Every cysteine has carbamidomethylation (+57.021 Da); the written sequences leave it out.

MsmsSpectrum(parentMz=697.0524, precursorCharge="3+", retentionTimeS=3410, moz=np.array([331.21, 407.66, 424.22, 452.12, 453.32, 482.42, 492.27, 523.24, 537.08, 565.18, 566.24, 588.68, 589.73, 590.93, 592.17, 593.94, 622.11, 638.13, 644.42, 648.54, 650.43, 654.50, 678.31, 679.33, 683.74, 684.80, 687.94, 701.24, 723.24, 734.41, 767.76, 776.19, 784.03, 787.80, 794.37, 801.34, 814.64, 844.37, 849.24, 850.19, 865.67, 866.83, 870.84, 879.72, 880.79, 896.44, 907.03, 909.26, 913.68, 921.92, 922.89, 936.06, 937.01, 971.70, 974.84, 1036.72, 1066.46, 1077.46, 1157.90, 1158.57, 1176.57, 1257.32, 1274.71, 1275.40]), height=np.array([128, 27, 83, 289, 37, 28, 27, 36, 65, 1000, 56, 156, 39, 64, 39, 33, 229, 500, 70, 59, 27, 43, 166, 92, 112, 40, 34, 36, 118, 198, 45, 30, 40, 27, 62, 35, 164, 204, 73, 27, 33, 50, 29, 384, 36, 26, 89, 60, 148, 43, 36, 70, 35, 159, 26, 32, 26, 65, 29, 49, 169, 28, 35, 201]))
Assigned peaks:
ion	m/z
y3 +LAK	331.21
y6 +EIA	644.42
y8 +LG	814.64
y9 +V	913.68
y12^2 +PAV	590.93
y13^2 +D	648.54
y14^2 +A	683.74
y15^2 +T	734.41
y16^2 +V	784.03
y18^2 +DM	907.03
b4	523.24
b5 +V	622.11
b6 +T	723.24
b7 +A	794.37
b8 +D	909.26
b10 +PA	1077.46
b11 +V	1176.57
b11^2	588.68
b12 +V	1275.40
b12^2	638.13
b16^2	844.37
b17^2 +A	879.72
b11-H2O	1158.57
Peptide candidates:
1. IYDMVTADPAVVLGEIALAK (fairly confident)
Mods: none
Error: +8.5 ppm
Bond coverage: 12 of 19
Protein match: Flavo-diiron protein FprA1 (fprA1, A0A136WHT4)
Protein's organism: Anaerotignum neopropionicum
Residues the ladder does not order: I1-Y2, D3-M4, P9-A10, L13-G14, E15-I16, L18-K20

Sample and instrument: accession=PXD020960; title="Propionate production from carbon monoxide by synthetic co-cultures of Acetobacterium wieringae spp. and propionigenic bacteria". The study's record names Acetobacterium wieringae and Anaerotignum neopropionicum DSM 3847. Cell pellets lysed in SDS buffer with sonication; 60 µg protein run shortly on SDS-PAGE, lane cut into four slices, reduced, alkylated, in-gel trypsin digested, C18 cleanup; nanoLC C18 reversed phase, LTQ-Orbitrap XL positive mode, data-dependent CID MS/MS, label-free quantitation. Recorded for this sample: strain: Acetobacterium wieringae strain JM + Anaerotignum neopropionicum DSM 3847; material: cell pellet; treatment: carbon monoxide with 20 mM acetate; medium: basal medium with 1 mM formate, 0.1 g/L yeast extract, 20 mM acetate, CO/N2/CO2 (50:30:20) headspace; time: day 15; extract: SDS lysate, in-gel trypsin digest; fraction: gel slice 1. The proteins underwent trypsin digestion. The data were collected using CID fragmentation. The fragment scans are low resolution (about ±0.5 m/z).